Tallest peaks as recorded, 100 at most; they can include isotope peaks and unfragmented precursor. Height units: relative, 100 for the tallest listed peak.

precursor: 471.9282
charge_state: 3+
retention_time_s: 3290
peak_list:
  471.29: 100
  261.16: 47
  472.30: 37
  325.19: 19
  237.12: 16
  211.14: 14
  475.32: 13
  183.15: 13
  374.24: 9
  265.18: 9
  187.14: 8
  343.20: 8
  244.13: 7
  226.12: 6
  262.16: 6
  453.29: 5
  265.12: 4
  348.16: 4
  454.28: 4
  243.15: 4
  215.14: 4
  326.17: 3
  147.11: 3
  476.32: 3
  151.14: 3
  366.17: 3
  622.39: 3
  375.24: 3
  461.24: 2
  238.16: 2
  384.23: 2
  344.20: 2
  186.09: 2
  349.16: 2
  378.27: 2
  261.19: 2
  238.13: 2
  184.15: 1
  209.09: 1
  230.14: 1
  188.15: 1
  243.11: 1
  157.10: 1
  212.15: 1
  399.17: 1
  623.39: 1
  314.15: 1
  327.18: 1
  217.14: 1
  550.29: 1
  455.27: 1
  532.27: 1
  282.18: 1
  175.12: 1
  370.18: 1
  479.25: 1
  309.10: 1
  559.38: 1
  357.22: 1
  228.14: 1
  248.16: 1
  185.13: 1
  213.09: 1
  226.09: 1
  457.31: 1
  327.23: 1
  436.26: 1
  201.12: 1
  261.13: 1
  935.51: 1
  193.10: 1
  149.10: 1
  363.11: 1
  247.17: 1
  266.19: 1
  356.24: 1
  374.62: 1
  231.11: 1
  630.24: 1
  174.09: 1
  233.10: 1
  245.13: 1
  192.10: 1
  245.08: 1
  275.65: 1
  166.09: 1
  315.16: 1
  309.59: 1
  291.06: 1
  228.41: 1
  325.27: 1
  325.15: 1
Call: TYTIANQFPLNK[Label:2H(4)], confident
Calculated monoisotopic mass: 1412.7602 Da | Error: +1.8 ppm | Source protein: Phenylalanine--tRNA ligase beta subunit (FARSB, Q9NSD9) | Measured neutral mass: 1412.763 Da | Residues whose order the peaks leave open: T1-Y2, N6-Q7
Fragment annotation: 151.14 y1, 237.12 a2, 238.13 a2 13C, 238.16 y4++, 247.17 y2-H2O, 248.16 y2-NH3, 265.12 b2, 265.18 y2, 266.19 y2 13C, 314.15 int(ANQ), 325.19 int(PLN), 348.16 b3-H2O, 349.16 b3-H2O 13C, 366.17 b3, 378.27 y3, 457.31 y4-H2O, 461.24 b4-H2O, 475.32 y4, 476.32 y4 13C, 479.25 b4, 532.27 b5-H2O, 550.29 b5, 622.39 y5, 623.39 y5 13C

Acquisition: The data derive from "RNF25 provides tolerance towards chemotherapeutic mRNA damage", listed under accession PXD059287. The material is from Homo sapiens. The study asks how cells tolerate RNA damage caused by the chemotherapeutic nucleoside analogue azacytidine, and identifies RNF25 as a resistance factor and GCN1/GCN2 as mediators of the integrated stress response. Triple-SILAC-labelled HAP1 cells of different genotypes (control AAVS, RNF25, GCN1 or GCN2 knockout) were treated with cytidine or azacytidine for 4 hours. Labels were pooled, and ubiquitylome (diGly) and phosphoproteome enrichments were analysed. The sample: strain: HAP1; material: cells; dose: 5 µM; time: 4 hours; extract: diGly (ubiquitin remnant) peptide enrichment. The proteins were cleaved with trypsin. The mass spectrometer used was Q Exactive Plus, with HCD as the fragmentation method.